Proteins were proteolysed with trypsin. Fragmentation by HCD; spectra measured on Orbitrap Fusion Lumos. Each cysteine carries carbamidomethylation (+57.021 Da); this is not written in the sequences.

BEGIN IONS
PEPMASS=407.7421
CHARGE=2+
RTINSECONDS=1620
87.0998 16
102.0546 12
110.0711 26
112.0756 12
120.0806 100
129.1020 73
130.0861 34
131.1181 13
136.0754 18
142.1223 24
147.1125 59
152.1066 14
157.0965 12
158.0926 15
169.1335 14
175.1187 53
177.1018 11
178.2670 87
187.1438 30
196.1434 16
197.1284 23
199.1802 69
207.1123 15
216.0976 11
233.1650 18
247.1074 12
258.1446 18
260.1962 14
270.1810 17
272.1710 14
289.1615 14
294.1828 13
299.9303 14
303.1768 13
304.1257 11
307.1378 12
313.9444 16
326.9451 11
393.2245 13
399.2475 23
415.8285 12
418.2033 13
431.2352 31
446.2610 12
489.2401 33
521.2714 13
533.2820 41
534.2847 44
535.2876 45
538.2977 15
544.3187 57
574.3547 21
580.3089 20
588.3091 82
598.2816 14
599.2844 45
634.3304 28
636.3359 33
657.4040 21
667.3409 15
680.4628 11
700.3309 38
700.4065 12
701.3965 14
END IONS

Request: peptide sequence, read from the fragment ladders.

The 2+ precursor ion, m/z 407.7421, has neutral mass 813.470 Da.

The y series is read from the C-terminus and starts from water plus a proton (19.018):
y1 175.1187: +156.1009 = R
y2 289.1615: +114.0428 = N
y3 418.2033: +129.0418 = E
y4 489.2401: +71.0368 = A
y5 588.3091: +99.0690 = V
y6 701.3965: +113.0874 = L/I
Intact peptide (MH+) less the final y ion: 113.08 = L/I

For the matched peptide, LLVAENR, the calculated mass is 813.471 Da. The ladders do not distinguish L from I.

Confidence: very high, 98%
Peak labels: y1 = 175.1187; y2 = 289.1615; y3 = 418.2033; y4 = 489.2401; y5 = 588.3091; y6 = 701.3965; y1-NH3 = 158.0926; a2 = 199.1802; imm E = 102.0546